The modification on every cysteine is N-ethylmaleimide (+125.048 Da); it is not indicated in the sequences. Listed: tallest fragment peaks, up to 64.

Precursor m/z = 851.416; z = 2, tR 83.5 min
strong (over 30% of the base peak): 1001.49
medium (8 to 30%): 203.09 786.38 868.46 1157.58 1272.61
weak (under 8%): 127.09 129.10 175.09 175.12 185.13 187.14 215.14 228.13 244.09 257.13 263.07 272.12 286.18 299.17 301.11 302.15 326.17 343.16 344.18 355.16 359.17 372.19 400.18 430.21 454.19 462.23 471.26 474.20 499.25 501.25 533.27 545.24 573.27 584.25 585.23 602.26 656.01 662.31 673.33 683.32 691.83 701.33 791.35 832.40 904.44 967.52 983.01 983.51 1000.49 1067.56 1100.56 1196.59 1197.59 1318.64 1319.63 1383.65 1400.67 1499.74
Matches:
1. AMVQDGVPIEEAYNR[Label:13C(6)15N(4)] (99%)
Theoretical neutral mass: 1700.8067 Da | Share of listed intensity explained: 72% | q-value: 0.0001 | From protein: Malic enzyme (Men-b, E1JIZ4) | Location: 354-368 | Organism: Drosophila melanogaster | Order taken from the database: A1-M2
Peak assignments: 1001.49 is y(8), 203.09 is b(2), 1272.61 is y(11), 1157.58 is y(10), 228.13 is int(VQ), 343.16 is int(VQD), 701.33 is b(7), 302.15 is b(3), 1400.67 is y(12), 400.18 is int(VQDG), 474.20 is int(MVQD), 175.09 is a(2), 791.35 is y(6), 602.26 is b(6), 673.33 is a(7), 244.09 is int(QD), 533.27 is y(4), 1100.56 is y(9), 662.31 is y(5), 272.12 is int(DGV), 585.23 is b(6)-17, 185.13 is y(1), 359.17 is int(MVQ), 545.24 is b(5), 691.83 is y(12)-18^2+, 584.25 is b(6)-18, 301.11 is int(QDG), 683.32 is b(7)-18, 462.23 is y(3), 501.25 is y(8)^2+, 904.44 is y(7), 299.17 is y(2), 430.21 is b(4), 1383.65 is y(12)-17, 1499.74 is y(13)

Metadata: The sample analysed here came from Drosophila melanogaster. Sample details: strain: S2R+; material: cells; silac mix: Hakai knockdown (heavy) vs lacZ control knockdown (light), forward. The protease here was trypsin. MS/MS on Q Exactive Plus, fragmentation by HCD.